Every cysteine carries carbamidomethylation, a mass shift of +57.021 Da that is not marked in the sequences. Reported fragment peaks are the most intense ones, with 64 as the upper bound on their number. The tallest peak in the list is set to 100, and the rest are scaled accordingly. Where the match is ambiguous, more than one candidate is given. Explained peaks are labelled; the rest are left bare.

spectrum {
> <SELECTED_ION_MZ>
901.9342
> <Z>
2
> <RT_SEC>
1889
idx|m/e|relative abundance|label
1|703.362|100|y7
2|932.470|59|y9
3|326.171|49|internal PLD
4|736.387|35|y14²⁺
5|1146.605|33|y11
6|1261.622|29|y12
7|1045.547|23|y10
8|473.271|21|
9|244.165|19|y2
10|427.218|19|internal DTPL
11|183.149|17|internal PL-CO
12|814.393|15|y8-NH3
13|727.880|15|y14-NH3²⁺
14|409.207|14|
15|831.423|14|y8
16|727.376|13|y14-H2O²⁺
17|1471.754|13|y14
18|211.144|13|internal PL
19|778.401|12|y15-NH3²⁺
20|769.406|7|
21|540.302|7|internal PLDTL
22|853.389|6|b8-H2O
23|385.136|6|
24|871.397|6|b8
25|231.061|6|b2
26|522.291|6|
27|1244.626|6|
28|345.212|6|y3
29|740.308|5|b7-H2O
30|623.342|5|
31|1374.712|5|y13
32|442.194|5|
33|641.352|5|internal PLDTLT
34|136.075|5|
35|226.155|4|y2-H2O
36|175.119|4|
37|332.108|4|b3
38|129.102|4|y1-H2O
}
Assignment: DDTPLDTLTQPSSSTPK (very strong, 99%)
Formula: C75H123N19O32; Monoisotopic mass: 1801.8582 Da; Precursor mass error: -2.4 ppm; Intensity explained: 87%; Order not fixed by the main ion series: P11-S14, P16-K17

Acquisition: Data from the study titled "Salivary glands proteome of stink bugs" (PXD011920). Conditions of this sample: material: salivary glands (mature females); extract: soluble protein, trypsin digest. enzyme=trypsin. Mass spectrometer used: Q Exactive Plus.